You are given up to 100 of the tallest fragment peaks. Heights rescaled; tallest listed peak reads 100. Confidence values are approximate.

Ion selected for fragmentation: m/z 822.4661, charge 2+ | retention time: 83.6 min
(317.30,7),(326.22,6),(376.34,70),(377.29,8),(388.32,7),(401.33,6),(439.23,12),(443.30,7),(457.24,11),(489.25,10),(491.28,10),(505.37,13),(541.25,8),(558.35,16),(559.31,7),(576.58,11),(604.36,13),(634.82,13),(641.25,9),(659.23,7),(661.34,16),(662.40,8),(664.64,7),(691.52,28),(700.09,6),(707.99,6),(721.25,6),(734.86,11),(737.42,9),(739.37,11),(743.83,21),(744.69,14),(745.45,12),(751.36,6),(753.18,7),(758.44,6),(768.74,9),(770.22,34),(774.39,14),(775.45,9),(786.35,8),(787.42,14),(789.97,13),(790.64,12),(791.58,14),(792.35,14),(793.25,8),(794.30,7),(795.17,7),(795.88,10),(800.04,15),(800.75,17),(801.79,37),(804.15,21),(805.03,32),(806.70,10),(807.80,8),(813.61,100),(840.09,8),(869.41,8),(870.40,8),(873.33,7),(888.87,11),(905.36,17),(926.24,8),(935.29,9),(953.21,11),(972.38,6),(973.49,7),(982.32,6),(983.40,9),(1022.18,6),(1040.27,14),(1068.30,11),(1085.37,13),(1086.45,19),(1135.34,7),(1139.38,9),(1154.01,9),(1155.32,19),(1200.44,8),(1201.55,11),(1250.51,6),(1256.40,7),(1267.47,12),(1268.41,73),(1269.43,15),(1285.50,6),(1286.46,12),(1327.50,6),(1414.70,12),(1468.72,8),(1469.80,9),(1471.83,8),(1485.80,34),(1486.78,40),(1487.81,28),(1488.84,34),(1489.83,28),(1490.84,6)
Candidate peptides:
#1 [+229.1629]-SATSYTLSLDK[+229.1629]: 99%
PTMs: a TMT 6/10/11-plex tag on the N-terminus and a TMT 6/10/11-plex tag on K11 | Matched intensity: 32% | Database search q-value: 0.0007 | Measured neutral mass: 1642.918 Da
Peaks accounted for:
376.34: y1
491.28: y2
604.36: y3
804.15: y5
905.36: y6
1068.30: y7
1155.32: y8
1256.40: y9
1327.50: y10
489.25: b3
739.37: b5
840.09: b6
953.21: b7
1040.27: b8
1268.41: b10
786.35: y5-18
721.25: b5-18
935.29: b7-18
1135.34: b9-18
1250.51: b10-18
813.61: precursor-18(2+)
377.29: y1 iso1
1269.43: b10 iso1

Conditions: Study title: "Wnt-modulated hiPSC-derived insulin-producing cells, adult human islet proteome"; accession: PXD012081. Origin (species): Homo sapiens. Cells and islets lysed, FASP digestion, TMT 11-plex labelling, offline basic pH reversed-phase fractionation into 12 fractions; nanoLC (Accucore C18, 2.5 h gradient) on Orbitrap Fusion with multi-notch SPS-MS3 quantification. Sample details: run type: fraction series; material: hiPSC-derived pancreatic endocrine cells and adult pancreatic islets (mixed in TMT pool); extract: basic pH reversed-phase peptide fraction. Protease: trypsin. The fragmentation method was CID, and the measurements were made on Orbitrap Fusion. Fragments were measured at unit resolution, so match them within 0.5 m/z.